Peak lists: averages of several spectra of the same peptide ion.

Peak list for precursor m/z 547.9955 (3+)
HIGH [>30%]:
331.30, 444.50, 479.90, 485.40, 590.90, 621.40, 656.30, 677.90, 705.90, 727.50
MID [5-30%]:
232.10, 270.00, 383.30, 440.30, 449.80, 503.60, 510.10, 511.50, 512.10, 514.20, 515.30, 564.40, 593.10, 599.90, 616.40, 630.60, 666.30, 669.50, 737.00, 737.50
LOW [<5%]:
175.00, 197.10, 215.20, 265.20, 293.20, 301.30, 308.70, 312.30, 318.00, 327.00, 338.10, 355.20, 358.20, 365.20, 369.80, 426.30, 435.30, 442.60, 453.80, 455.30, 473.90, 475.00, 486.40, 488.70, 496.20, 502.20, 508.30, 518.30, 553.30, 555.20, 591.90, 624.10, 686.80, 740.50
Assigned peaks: 232.10 -> y2 | 331.30 -> y3 | 383.30 -> b4 | 426.30 -> y4-H2O | 440.30 -> b5 | 444.50 -> y4 or y9-H2O^2+ | 514.20 -> b11^2+ | 515.30 -> y5 | 553.30 -> b6 | 564.40 -> b12^2+ | 590.90 -> b13-H2O^2+ | 593.10 -> y12-H2O^2+ | 599.90 -> b13^2+ | 616.40 -> y6 | 630.60 -> y13^2+ | 656.30 -> b14^2+ | 705.90 -> b15^2+ | 737.50 -> b8
Match: AVVLGLLAM(ox)AATALVGR
ID confidence: 99%
Modifications: oxidation on M9 | Bond coverage: 9 of 16 | Protein: Fe(2+)/Mn(2+) transporter pcl1 (pcl1, Q9P6J2) | Taxon: Schizosaccharomyces pombe

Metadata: Origin (species): Schizosaccharomyces pombe. MS2 fragmentation method: CID. Fragments were measured at unit resolution, so match them within 0.5 m/z.